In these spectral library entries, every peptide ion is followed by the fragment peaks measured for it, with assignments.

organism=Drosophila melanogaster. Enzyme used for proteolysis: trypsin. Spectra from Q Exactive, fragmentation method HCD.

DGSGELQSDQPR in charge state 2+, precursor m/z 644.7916
101.071=27 immonium Q
102.056=16 immonium E
104.174=12
110.071=17
112.051=12
115.086=14
127.049=13
129.067=10
129.102=59
130.086=17
131.118=29
133.130=9
136.075=98
136.898=12
145.061=31 a2
147.113=40
152.056=15
157.097=12
158.092=23 y1-NH3
159.075=13
159.113=40
173.055=30 b2
175.119=42 y1
184.072=16 int. GSG-H2O
187.072=23
187.108=94
198.088=11
200.103=18
202.080=12 int. GSG
213.122=12
218.150=58
225.123=12
226.082=11
226.155=12
230.078=36
242.150=100
243.132=12
244.165=65
255.144=40 y2-NH3
256.094=17 int. SGE-H2O
260.196=13
262.151=34
271.141=17
272.170=44 y2
274.102=15 int. SGE
289.095=23
300.155=17 int. GEL
300.191=48
303.771=26
313.185=32
317.216=29
328.196=51
329.181=66 int. LQS
331.124=13 int. QSD
346.208=55
382.219=12 y3-H2O
386.166=23
400.228=57 y3
424.254=13
428.145=11 b5-H2O
428.252=22
459.291=71
481.277=14
515.257=22 y4
602.288=75 y5
603.299=13
627.349=10
713.328=15
730.347=64 y6
843.432=72 y7
1029.494=26 y9
Chance of being right: 0.99

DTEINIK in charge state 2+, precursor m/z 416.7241
100.076=7
101.072=4
102.055=15 immonium E
110.060=2
110.072=4
111.056=6
112.039=2
120.081=4
126.055=28
127.050=8
129.066=15
129.102=32 y1-H2O
130.050=4
130.086=25 y1-NH3
133.061=3
136.075=3
140.071=3
141.102=3
143.081=3
144.066=100
147.113=38 y1
153.066=8
154.049=4
171.076=13
173.055=2
173.128=6
175.119=10
181.059=2
183.113=7
185.092=5
189.087=53 a2
197.129=19
199.071=23 b2-H2O
200.139=29
203.102=10
211.108=4
213.087=9
215.139=16
216.135=2
217.082=9 b2
225.123=13
226.492=6
228.109=4
228.134=38
231.098=5
241.081=2
242.187=4 y2-H2O
243.134=11
260.196=26 y2
290.079=3
300.118=4
303.746=4
303.779=2
308.161=2
311.171=2
328.114=8 b3-H2O
339.166=30
339.207=3
346.124=3 b3
346.974=3
357.172=21
357.214=10 y3-NH3
374.240=24 y3
385.207=2
399.234=6
423.334=2
424.253=2
441.198=2 b4-H2O
487.325=22 y4
598.357=10 y5-H2O
616.368=16 y5
776.116=2
806.619=2
Chance of being right: 0.99

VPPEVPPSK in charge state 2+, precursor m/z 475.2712
101.072=6
101.108=3 immonium K
102.055=12 immonium E
104.053=8
110.071=4
115.087=4
116.071=5
120.081=13
126.055=7
129.066=3
129.102=58 y1-H2O
130.087=25 y1-NH3
136.076=33
141.066=4
141.102=5
143.119=7
147.113=37 y1
155.081=3
158.092=6
159.077=10
169.098=5
169.134=31 a2
175.119=17
177.102=9
181.061=11
183.113=10
187.072=9
187.108=4
195.088=13
195.113=6
197.129=14 b2
199.072=12
199.107=7
201.123=17
202.086=8
209.091=5
216.135=4 y2-H2O
217.082=6
219.080=4
226.119=12
226.155=12
227.066=9
227.103=17
229.120=5
234.146=6 y2
235.143=5
243.145=5
244.166=66
245.076=6
246.124=26
246.156=15
247.107=28
248.160=7
258.146=3
264.135=11 int. PPS-H2O
274.118=20
275.207=6
282.145=5 int. PPS
286.103=5
289.132=4
298.103=3
300.155=17
315.203=17
324.155=5 int. PPE
326.170=6 int. PEV
331.197=18 y3
344.146=7
355.125=4
358.151=4
361.199=4
373.187=7
377.210=13 y7 2+
389.249=6
395.229=6 a4
402.281=4
410.243=9 y4-H2O
413.129=4
423.224=16 b4
425.739=11 y8 2+
428.250=100 y4
430.227=8
459.300=12
462.233=10
502.165=8
506.225=4
520.285=9
527.320=11 y5
541.265=8
551.268=6
559.273=14
617.253=19
618.267=9
625.289=8
635.319=7
656.362=4 y6
658.342=9
688.296=5
706.354=4
722.344=8
753.414=22 y7
Chance of being right: 0.99

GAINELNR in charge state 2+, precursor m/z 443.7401
101.071=8 a2
115.087=3
129.066=7 b2
129.102=8
130.086=6
145.063=3
147.112=8
149.045=14
157.097=10
157.133=6
158.092=4 y1-NH3
167.055=22
167.081=4
174.055=6
175.119=22 y1
185.092=4
223.064=3
225.042=10
226.117=3
228.134=5
228.467=5
244.091=10
255.107=4
270.120=3
272.134=9 y2-NH3
284.149=5
289.161=7 y2
303.758=4
324.985=8
329.206=7
341.017=12
342.996=8
347.167=4
359.028=100
402.244=11 y3
418.205=3
531.286=11 y4
591.223=2
628.304=10 y5-NH3
645.332=30 y5
758.412=4 y6
Chance of being right: 0.99

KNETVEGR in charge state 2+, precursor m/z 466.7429
101.108=8 a1
110.072=7
112.087=14 immonium R-NH3
116.071=11
129.102=100
130.087=8
136.076=17
147.113=10
155.203=5
155.693=5
158.092=37 y1-NH3
175.119=60 y1
181.096=6
191.082=8
201.122=7 int. TV
204.134=17
208.108=10
209.093=10
215.113=9 y2-NH3
226.119=15 b2-NH3
228.149=11
232.141=49 y2
244.093=12 int. NE
265.118=14
294.143=6
303.757=9
312.154=7
319.162=12
321.156=9
326.146=13
327.129=15
338.183=21
355.161=8 b3-NH3
361.183=18 y3
449.221=6
450.215=10
460.252=17 y4
532.912=5
561.301=41 y5
672.333=10 y6-H2O
690.345=39 y6
786.379=6 y7-H2O
787.360=18 y7-NH3
804.384=76 y7
815.356=17
Chance of being right: 0.99